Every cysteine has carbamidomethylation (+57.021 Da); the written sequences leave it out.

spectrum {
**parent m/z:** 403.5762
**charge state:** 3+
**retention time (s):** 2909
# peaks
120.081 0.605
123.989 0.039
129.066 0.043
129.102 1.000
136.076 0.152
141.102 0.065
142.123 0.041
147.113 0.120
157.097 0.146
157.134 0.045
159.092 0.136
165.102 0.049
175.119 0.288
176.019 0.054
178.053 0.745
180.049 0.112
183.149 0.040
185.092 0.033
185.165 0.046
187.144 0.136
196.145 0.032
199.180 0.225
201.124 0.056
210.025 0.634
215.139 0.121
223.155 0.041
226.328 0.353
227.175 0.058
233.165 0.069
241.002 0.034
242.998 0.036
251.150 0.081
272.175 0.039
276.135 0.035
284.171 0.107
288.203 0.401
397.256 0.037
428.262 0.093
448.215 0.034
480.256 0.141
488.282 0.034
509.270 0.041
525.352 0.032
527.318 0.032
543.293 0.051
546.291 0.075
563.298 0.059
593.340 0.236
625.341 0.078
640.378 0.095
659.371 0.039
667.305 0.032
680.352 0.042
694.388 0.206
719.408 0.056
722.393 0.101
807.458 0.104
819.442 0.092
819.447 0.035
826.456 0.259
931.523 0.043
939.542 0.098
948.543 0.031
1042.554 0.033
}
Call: GVLLWDKIHK
How sure: near certain
Mods: none; Formula: C58H93N15O13; Error: -0.8 ppm; Bond coverage: 8 of 9; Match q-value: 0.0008; Measured neutral mass: 1207.707 Da; Residues the ladder does not order: G1-V2
Ions assigned: y1 147.11; y2 284.17; y3 397.26; y4 525.35; y5 640.38; y6 826.46; y7 939.54; b2 157.10; a2 129.10; internal LWDK 543.29; imm. W 159.09

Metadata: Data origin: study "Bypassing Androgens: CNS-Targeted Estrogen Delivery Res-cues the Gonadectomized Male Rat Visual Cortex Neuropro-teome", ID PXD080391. This sample is of Rattus norvegicus origin. Recorded for this sample: strain: Brown Norway; material: visual cortex. Protein digestion was performed with trypsin. For these measurements the instrument was Orbitrap Exploris 480.